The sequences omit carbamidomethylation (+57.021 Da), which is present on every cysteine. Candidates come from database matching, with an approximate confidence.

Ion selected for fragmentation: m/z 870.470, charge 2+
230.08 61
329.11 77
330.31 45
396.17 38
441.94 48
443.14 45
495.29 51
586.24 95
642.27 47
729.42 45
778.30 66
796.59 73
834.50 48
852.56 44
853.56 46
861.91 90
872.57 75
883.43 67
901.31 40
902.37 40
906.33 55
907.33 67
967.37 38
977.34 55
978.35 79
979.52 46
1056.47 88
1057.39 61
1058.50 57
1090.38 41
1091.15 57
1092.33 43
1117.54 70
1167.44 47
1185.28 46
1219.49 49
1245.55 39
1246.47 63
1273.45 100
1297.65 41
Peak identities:
m/z 586.24: y6
m/z 796.59: y8
m/z 883.43: y9
m/z 1117.54: y11
m/z 1245.55: y12
m/z 396.17: b4
m/z 495.29: b5
Suggested sequence: APLNVQFSSPLPGDAVK
Reliability: 0.99
Share of listed intensity explained: 19%
Precursor neutral mass: 1738.925 Da
Order not shown by the fragments: A1-N4, F7-S8, P10-L11, P12-K17

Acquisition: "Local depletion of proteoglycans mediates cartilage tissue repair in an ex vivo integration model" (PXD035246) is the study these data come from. Source species: Sus scrofa domesticus. Sample details: material: articular cartilage explant; medium: SILAC DMEM with 10% dialyzed FBS, heavy arginine and lysine. Peptides were produced with trypsin as the protease. The instrument in this experiment was Orbitrap Fusion Lumos; ions were fragmented by HCD. Fragments were measured at unit resolution, so match them within 0.5 m/z.